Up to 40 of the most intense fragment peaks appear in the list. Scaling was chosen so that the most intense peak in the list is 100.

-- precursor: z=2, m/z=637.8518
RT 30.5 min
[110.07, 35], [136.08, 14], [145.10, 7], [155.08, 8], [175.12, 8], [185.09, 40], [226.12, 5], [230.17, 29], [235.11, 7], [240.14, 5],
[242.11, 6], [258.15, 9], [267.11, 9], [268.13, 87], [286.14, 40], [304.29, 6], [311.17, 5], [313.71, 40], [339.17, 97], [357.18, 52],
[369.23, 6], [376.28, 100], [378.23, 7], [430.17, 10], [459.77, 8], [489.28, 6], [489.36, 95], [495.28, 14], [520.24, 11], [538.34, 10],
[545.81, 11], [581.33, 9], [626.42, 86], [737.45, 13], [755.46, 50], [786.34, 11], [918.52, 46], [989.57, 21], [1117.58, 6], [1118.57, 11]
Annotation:
110.07	imm. H
136.08	imm. Y
185.09	b2
230.17	tag ion
235.11	int. AY
258.15	a3
267.11	int. EH
268.13	b3-H2O
286.14	b3
339.17	b4-H2O
357.18	b4
369.23	y4-H2O²⁺
376.28	y1
378.23	y4²⁺
430.17	int. YEH
459.77	y5²⁺
489.36	y2
495.28	y6²⁺
520.24	b5
545.81	y7²⁺
581.33	y8²⁺
626.42	y3
737.45	y4-H2O
755.46	y4
786.34	b7
918.52	y5
989.57	y6
Possible peptides: {"[Acetyl]-AATAYEHLK[TMT6plex]": "very high, 99%"}
PTMs: acetylation on the N-terminus and a TMT 6/10/11-plex tag on K9 | Elemental formula: C55[13C]4H92N13[15N]O17 | Theoretical neutral mass: 1273.6869 Da | Mass error: +1.7 ppm | Explained intensity: 88% | Protein: Phosphatidylinositol-3-phosphatase SAC1 (Sacm1l, Q9ES21) | Species: Rattus norvegicus | Precursor neutral mass: 1273.689 Da

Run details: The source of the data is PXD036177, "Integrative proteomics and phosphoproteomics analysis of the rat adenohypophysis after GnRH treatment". Derived from Rattus norvegicus. Experimental condition: material: adenohypophysis; multiplexed conditions: negative control and GnRH (gonadorelin) treated. Proteolysis was carried out with trypsin. The instrument was Q Exactive HF, and the fragmentation method was HCD.